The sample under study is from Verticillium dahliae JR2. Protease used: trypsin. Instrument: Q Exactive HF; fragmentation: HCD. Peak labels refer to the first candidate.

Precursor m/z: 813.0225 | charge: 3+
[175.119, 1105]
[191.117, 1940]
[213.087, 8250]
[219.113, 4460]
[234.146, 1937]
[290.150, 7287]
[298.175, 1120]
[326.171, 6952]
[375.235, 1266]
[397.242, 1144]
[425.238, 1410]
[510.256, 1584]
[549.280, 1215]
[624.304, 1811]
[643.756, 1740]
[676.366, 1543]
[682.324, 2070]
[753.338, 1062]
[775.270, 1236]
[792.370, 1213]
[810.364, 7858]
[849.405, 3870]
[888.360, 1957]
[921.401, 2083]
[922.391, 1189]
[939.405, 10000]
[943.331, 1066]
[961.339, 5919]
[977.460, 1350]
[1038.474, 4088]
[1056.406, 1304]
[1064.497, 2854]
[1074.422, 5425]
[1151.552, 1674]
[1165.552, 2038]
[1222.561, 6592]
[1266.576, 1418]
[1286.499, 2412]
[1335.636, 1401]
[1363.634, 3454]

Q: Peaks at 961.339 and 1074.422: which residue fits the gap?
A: Gap of 113.083 observed, consistent with residue mass 113.084 for leucine or isoleucine (L/I).

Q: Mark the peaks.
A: {"213.087": "internal-PD", "234.146": "y2+", "326.171": "internal-DIP", "425.238": "internal-PDLV", "510.256": "y4+", "624.304": "y5+", "643.756": "b12++", "682.324": "y12++", "753.338": "y6+", "810.364": "y7+", "921.401": "y8-H2O+", "922.391": "y8-NH3+", "939.405": "y8+", "943.331": "b9-H2O+", "961.339": "b9+", "1038.474": "y9+", "1056.406": "b10-H2O+", "1074.422": "b10+", "1151.552": "y10+", "1266.576": "y11+", "1286.499": "b12+", "1363.634": "y12+"}

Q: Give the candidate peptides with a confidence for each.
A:
* GEKDGDEDDIPDLVEGENFESK: 99%

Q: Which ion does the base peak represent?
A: The signal at m/z 939.405 is annotated y8+: the last 8 residues (EGENFESK), charge 1+.

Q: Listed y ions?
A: y2, y4, y5, y6, y7, y8, y9, y10, y11 and y12.